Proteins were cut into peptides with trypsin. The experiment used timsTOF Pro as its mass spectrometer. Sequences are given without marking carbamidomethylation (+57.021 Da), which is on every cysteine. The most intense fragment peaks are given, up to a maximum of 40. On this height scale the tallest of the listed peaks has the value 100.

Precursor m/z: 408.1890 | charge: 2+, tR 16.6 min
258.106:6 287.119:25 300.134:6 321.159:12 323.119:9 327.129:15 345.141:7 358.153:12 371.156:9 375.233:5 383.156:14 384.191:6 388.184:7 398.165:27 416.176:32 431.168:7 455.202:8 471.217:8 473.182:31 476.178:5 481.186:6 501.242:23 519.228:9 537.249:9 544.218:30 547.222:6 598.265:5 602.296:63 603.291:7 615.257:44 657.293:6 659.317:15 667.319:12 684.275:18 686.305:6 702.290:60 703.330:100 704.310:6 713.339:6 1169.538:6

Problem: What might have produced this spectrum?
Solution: ISAADAMH
Conf.: firm, 99%

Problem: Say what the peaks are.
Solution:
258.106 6 none
287.119 25 y2
300.134 6 none
321.159 12 none
323.119 9 none
327.129 15 none
345.141 7 int SAAD
358.153 12 y3
371.156 9 none
375.233 5 none
383.156 14 none
384.191 6 none
388.184 7 none
398.165 27 none
416.176 32 none
431.168 7 none
455.202 8 none
471.217 8 none
473.182 31 y4
476.178 5 none
481.186 6 none
501.242 23 none
519.228 9 none
537.249 9 none
544.218 30 y5
547.222 6 none
598.265 5 none
602.296 63 none
603.291 7 none
615.257 44 y6
657.293 6 none
659.317 15 none
667.319 12 none
684.275 18 y7-H2O
686.305 6 none
702.290 60 y7
703.330 100 none
704.310 6 none
713.339 6 none
1169.538 6 none

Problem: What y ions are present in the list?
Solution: y2, y3, y4, y5, y6 and y7.